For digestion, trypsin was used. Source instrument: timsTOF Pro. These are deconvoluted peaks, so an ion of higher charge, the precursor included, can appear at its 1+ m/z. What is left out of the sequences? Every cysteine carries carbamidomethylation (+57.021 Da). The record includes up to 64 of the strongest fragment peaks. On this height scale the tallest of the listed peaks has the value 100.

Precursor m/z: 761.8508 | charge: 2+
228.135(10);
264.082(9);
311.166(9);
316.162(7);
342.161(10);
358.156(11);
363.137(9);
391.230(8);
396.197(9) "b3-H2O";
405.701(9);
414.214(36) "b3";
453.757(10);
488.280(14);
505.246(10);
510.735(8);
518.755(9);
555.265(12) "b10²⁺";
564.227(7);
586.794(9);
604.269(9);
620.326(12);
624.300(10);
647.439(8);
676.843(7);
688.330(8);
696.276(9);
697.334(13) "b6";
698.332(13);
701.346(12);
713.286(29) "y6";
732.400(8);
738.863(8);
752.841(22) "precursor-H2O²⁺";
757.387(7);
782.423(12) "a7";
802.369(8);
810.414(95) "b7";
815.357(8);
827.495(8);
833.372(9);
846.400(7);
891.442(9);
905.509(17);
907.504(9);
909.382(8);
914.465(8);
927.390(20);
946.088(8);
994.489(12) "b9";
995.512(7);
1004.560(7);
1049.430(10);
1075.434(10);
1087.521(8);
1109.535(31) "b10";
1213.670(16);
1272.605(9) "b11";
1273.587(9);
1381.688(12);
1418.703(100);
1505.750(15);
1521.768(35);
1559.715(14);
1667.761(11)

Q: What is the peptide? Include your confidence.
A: YLHPEGLPSDYTM [0.99]

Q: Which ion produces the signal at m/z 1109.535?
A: For m/z 1109.535, the assignment is b10: the first 10 residues (YLHPEGLPSD), charge 1+.